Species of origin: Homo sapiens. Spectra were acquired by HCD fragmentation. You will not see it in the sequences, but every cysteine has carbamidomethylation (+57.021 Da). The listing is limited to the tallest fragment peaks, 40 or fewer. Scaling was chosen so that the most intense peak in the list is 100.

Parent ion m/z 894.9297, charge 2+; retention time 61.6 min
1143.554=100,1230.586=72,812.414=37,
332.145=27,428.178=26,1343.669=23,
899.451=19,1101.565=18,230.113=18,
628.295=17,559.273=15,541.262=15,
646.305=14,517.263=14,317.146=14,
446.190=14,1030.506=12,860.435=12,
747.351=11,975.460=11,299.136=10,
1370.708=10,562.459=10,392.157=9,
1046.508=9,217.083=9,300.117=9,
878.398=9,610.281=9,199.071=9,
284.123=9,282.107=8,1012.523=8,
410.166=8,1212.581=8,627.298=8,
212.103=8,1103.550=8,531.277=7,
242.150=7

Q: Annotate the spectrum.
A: y3 +PTD at 332.145, y5 +GK at 517.263, y7 +TE at 747.351, y8 +L at 860.435, y9 +D at 975.460, y10 +A at 1046.508, y12 +SP at 1230.586, y13 +L at 1343.669, b2 +ES at 217.083, b4 +TQ at 446.190, b5 +L at 559.273, b6 +S at 646.305, b11 at 1143.554, y12-H2O at 1212.581, b2-H2O at 199.071, b3-H2O at 300.117, b4-H2O at 428.178, b5-H2O at 541.262, b6-H2O at 628.295, a5 at 531.277, TQ-H2O internal at 212.103, TQ internal at 230.113, QL internal at 242.150, PAD internal at 284.123, STQ-H2O internal at 299.136, STQ internal at 317.146, PADLTE internal at 627.298

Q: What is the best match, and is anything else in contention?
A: ESTQLSPADLTEGKPTD - confident, 99%